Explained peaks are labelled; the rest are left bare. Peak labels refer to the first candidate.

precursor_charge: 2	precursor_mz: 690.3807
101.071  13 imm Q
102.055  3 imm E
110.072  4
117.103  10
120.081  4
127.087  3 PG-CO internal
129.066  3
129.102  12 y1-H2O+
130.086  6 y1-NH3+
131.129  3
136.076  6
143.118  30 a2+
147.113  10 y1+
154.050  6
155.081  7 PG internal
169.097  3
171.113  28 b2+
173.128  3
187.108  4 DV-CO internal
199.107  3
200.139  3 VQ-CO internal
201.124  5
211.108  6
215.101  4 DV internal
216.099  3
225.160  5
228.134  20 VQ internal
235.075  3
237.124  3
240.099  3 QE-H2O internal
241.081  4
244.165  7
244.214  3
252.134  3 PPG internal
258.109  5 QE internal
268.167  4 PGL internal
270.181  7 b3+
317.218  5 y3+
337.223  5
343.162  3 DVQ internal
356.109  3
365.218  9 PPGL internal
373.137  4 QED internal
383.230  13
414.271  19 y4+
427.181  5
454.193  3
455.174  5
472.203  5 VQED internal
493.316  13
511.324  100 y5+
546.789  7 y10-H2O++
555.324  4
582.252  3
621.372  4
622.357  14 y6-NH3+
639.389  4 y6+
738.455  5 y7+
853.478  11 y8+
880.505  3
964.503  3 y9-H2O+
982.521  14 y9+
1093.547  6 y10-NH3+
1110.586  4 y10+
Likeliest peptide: GIVQEDVQPPGLK
Match confidence: high
Alternative assignments: none in contention
Theoretical neutral mass: 1378.7456 Da; Error: +0.9 ppm; Protein's organism: Homo sapiens; Stretches of unproven order: G1-I2, G11-L12

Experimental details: Sample species: Homo sapiens. Sample conditions: material: primary macrophages; treatment: influenza A virus infection (H3N2 Udorn); time: 6 h; extract: phosphopeptide enrichment (iron affinity); method: Q Exactive positive DDA top10 HCD, 110 min gradient. Fragmentation = HCD.